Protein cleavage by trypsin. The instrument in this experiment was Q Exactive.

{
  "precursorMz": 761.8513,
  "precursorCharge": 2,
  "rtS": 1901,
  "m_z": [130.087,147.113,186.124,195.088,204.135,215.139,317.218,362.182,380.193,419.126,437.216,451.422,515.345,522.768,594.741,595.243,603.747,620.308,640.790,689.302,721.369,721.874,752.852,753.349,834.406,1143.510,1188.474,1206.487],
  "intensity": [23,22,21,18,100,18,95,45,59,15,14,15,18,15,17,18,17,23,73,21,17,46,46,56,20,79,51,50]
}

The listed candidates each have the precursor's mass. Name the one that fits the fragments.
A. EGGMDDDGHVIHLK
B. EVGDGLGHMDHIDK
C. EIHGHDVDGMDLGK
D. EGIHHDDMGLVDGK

Answer: C
The matched b and y ions number 1 for A, 1 for B, 12 for C and 5 for D.

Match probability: 99%
What each peak is: 130.09: y1-17; 147.11: y1; 186.12: y2-18; 195.09: int. HG; 204.14: y2; 215.14: a2; 317.22: y3; 362.18: b3-18; 380.19: b3; 419.13: int. DGMD; 437.22: b4; 594.74: b11-18^2; 595.24: b11-18^2 M+1; 603.75: b11^2; 620.31: y6; 640.79: y12^2; 689.30: b6; 752.85: precursor-18^2; 753.35: precursor-18^2 M+1; 834.41: y8; 1143.51: y11; 1188.47: b11-18; 1206.49: b11